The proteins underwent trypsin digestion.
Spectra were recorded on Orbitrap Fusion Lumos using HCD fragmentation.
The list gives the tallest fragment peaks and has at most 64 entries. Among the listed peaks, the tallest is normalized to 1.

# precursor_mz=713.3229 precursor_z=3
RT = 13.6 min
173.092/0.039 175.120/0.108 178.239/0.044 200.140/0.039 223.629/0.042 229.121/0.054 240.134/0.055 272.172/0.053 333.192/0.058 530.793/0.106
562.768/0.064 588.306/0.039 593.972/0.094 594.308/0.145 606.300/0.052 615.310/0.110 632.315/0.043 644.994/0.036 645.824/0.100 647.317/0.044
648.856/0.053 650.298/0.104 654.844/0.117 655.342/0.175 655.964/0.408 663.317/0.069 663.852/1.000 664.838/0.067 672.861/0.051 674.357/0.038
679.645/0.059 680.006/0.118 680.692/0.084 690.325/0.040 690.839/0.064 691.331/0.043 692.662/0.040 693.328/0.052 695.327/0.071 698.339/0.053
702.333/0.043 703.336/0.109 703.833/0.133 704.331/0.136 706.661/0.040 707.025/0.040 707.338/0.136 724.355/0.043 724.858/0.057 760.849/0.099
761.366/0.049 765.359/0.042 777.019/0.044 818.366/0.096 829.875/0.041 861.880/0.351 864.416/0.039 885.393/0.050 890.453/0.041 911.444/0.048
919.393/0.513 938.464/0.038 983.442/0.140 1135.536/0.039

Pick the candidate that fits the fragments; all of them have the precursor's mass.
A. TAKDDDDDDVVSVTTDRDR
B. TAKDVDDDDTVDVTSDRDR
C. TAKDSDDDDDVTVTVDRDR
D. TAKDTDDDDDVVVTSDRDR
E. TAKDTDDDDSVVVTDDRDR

Pick C, TAKDSDDDDDVTVTVDRDR.

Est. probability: 99%
Labelled peaks:
ion	m/z
b2	173.092
y1	175.120
y3²⁺	223.629
y9²⁺	530.793
y10²⁺	588.306
y11²⁺	645.824
y17³⁺	655.964
y18³⁺	679.645
y12²⁺	703.336
y12²⁺ 13C	703.833
y12²⁺ 13C2	704.331
y13²⁺	760.849
y14²⁺	818.366
y15²⁺	861.880
y16²⁺	919.393
y17²⁺	983.442